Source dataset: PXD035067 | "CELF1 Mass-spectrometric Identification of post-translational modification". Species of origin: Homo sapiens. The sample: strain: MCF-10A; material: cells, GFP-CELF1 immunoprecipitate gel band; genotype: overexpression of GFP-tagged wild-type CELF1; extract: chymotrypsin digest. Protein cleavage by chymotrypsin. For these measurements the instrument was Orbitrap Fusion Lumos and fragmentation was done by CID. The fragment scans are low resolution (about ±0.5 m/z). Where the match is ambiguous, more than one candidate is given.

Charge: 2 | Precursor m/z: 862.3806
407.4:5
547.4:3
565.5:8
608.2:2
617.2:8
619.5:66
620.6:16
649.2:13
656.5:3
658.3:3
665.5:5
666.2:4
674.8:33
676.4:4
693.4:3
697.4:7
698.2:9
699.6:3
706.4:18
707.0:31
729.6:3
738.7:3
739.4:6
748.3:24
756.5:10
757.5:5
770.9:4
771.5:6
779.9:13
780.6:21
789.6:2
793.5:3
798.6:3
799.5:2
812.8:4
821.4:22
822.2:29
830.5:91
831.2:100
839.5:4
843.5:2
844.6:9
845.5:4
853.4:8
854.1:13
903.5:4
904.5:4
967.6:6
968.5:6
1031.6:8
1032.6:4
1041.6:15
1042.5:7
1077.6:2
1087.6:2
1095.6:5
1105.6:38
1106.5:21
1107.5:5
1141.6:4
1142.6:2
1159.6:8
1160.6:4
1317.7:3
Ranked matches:
1) SRYPDHM[+15.9949]KQHDFF - 99%
Molecular formula: C77H106N22O22S
Calculated mass: 1722.7573 Da
Error: -6.2 ppm
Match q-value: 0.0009
From protein: Green fluorescent protein (GFP, P42212)
Position in protein: 72-84
Species: Aequorea victoria
Residues the ladder does not order: S1-Y3, P4-D5
Annotated peaks: 407.4 b3, 565.5 y4, 619.5 b5, 620.6 b5 M+1, 649.2 b10++, 676.4 y5-NH3, 693.4 y5, 706.4 b11++, 739.4 b6-NH3, 756.5 b6, 757.5 b6 M+1, 779.9 b12++, 821.4 y6, 903.5 b7, 1031.6 b8, 1032.6 b8 M+1, 1087.6 y8-H2O, 1105.6 y8, 1106.5 y8 M+1, 1141.6 b9-H2O, 1159.6 b9, 1160.6 b9 M+1, 1317.7 y10